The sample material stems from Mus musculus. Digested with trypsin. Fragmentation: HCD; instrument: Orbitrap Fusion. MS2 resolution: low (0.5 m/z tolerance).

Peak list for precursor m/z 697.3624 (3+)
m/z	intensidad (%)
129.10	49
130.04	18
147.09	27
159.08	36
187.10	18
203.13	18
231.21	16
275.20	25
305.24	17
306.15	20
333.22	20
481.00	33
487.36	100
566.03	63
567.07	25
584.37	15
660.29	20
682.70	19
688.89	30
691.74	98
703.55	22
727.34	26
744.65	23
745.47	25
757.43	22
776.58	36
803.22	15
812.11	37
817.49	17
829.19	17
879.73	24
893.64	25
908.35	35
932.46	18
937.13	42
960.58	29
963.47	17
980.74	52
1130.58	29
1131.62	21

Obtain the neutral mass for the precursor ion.
Applying (m/z − 1.00728) × 3 yields 2089.065 Da.

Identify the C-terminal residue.
Lysine [K].

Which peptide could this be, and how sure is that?
(pyro)-QGLLDKHGKPTDNTPATWK [firm, 99%]

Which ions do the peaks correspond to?
y1-H2O 129.10; y1 147.09; immonium W 159.08; y2 333.22; b9++ 481.00; y10++ 566.03; y5-H2O 584.37; p-H2O+++ 691.74; y6 703.55; y13++ 727.34; b7-H2O 757.43; y7 817.49; b16++ 829.19; b17++ 879.73; y8 932.46; b9 960.58; b18-H2O++ 963.47; y10 1130.58; y10 13C 1131.62